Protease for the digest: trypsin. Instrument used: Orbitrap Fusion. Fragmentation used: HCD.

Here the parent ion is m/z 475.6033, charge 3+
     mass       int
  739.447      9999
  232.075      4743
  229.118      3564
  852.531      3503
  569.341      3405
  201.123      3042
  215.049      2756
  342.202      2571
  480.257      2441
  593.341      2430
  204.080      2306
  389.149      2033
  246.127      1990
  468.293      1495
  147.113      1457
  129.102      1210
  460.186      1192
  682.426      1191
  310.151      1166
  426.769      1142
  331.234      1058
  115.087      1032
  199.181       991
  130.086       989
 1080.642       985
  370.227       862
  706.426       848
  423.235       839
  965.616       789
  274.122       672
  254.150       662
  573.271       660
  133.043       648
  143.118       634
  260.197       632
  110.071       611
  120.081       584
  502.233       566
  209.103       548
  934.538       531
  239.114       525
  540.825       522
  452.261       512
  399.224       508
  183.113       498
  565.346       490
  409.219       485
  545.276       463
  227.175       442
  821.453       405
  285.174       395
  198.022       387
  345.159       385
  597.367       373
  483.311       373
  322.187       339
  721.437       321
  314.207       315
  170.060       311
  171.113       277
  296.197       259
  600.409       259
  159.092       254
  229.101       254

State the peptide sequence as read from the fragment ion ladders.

The precursor, m/z 475.6033 with charge state 3+, has neutral mass 1423.788 Da.

y ladder from the C-terminus, baseline water + proton = 19.018:
y1 147.113: +128.095 = K
y2 260.197: +113.084 = L/I
y3 331.234: +71.037 = A
y4 468.293: +137.059 = H
y5 569.341: +101.048 = T
y6 682.426: +113.085 = L/I
y7 739.447: +57.021 = G
y8 852.531: +113.084 = L/I
y9 965.616: +113.085 = L/I
y10 1080.642: +115.026 = D
From the end of the y ladder to the whole peptide (MH+): 344.15 = a gap (residues unknown)

b-ion ladder, read starting at the N-terminus, from a single proton (1.007):
b2 232.075: +231.068 = a gap that could be A + C(+57.02)
b3 345.159: +113.084 = L/I
b4 460.186: +115.027 = D
b5 573.271: +113.085 = L/I

Partial sequence: [231.068 Da]LDLLGLTHALK. L is written for L/I.

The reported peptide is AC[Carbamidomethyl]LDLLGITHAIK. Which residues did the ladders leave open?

231.068 Da is AC[Carbamidomethyl], whose residues add up to 231.068.
Its calculated mass is 1423.786 Da, and the precursor gives 1423.788.

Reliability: 99%
Marked peaks:
mz,ion
110.07,imm(H)
129.10,y1-H2O
130.09,y1-NH3
133.04,imm(C(cam))
143.12,int(LG-CO)
147.11,y1
171.11,int(LG)
199.18,int(LL-CO)
201.12,int(LD-CO)
204.08,a2
209.10,int(HA)
227.18,int(LL)
229.12,int(LD)
232.08,b2
239.11,int(TH)
246.13,int(C[Carbamidomethyl]L-CO)
260.20,y2
274.12,int(C[Carbamidomethyl]L)
285.17,y5^2+
310.15,int(THA)
314.21,y3-NH3
322.19,int(HAI)
331.23,y3
342.20,int(LDL)
345.16,b3
370.23,y7^2+
389.15,int(C[Carbamidomethyl]LD)
399.22,int(DLLG)
409.22,int(GITH)
423.24,int(ITHA)
426.77,y8^2+
460.19,b4
468.29,y4
483.31,y9^2+
502.23,int(C[Carbamidomethyl]LDL)
540.83,y10^2+
545.28,a5
569.34,y5
573.27,b5
597.37,y11^2+
682.43,y6
721.44,y7-H2O
739.45,y7
852.53,y8
965.62,y9
1080.64,y10